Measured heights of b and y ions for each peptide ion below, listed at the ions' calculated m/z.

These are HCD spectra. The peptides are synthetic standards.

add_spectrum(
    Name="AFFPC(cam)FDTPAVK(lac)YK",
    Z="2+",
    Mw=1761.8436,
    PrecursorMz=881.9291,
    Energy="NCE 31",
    ms2=[(147.113,68,"y_1+"),(219.113,100,"b_2+"),(310.176,30,"y_2+"),(366.181,6,"b_3+"),(497.266,5,"y_8++"),(510.292,40,"y_3+"),(609.361,21,"y_4+"),(650.816,9,"y_10++"),(680.398,10,"y_5+"),(777.451,87,"y_6+"),(878.498,54,"y_7+"),(993.525,35,"y_8+"),(1140.594,38,"y_9+"),(1397.677,4,"y_11+")]
)

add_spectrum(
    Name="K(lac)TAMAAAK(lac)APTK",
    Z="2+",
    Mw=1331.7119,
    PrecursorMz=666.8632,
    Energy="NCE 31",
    ms2=[(147.113,17,"y_1+"),(248.160,5,"y_2+"),(302.171,65,"b_2+"),(345.213,81,"y_3+"),(359.184,1,"b_7++"),(373.208,100,"b_3+"),(379.724,1,"y_7++"),(415.243,5,"y_8++"),(416.250,54,"y_4+"),(459.242,2,"b_8++"),(480.763,1,"y_9++"),(504.249,11,"b_4+"),(516.281,1,"y_10++"),(575.286,8,"b_5+"),(593.810,1,"b_11++"),(616.366,32,"y_5+"),(646.323,4,"b_6+"),(687.404,34,"y_6+"),(717.360,7,"b_7+"),(758.441,78,"y_7+"),(829.478,85,"y_8+"),(917.476,3,"b_8+"),(960.518,47,"y_9+"),(988.513,1,"b_9+"),(1031.555,89,"y_10+"),(1132.603,29,"y_11+")]
)

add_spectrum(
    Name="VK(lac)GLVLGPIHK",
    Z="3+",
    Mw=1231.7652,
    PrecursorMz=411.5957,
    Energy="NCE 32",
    ms2=[(147.113,90,"y_1+"),(247.658,21,"y_4++"),(276.169,54,"y_5++"),(284.172,49,"y_2+"),(300.192,27,"b_2+"),(332.711,22,"y_6++"),(341.729,1,"b_6++"),(357.213,35,"b_3+"),(382.245,3,"y_7++"),(397.256,10,"y_3+"),(467.298,3,"y_9++"),(470.297,94,"b_4+"),(494.309,31,"y_4+"),(551.330,100,"y_5+"),(567.356,1,"y_10++"),(569.366,56,"b_5+"),(664.414,36,"y_6+"),(739.471,1,"b_7+"),(763.482,6,"y_7+"),(876.567,2,"y_8+"),(933.588,1,"y_9+")]
)

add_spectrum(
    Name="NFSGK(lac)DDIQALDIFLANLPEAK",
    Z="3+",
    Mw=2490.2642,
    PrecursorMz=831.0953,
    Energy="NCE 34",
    ms2=[(147.113,6,"y_1+"),(218.150,24,"y_2+"),(262.119,19,"b_2+"),(347.193,4,"y_3+"),(349.151,3,"b_3+"),(418.675,3,"b_7++"),(444.245,100,"y_4+"),(475.217,5,"b_8++"),(539.246,8,"b_9++"),(557.329,13,"y_5+"),(558.327,4,"y_10++"),(574.765,16,"b_10++"),(606.288,10,"b_5+"),(671.372,22,"y_6+"),(672.382,6,"y_12++"),(721.315,3,"b_6+"),(742.409,53,"y_7+"),(836.342,26,"b_7+"),(855.493,34,"y_8+"),(949.426,15,"b_8+"),(1002.562,32,"y_9+"),(1077.485,12,"b_9+"),(1115.646,7,"y_10+"),(1148.522,15,"b_10+"),(1230.673,11,"y_11+"),(1376.633,20,"b_12+"),(1414.794,3,"y_13+"),(1489.717,3,"b_13+")]
)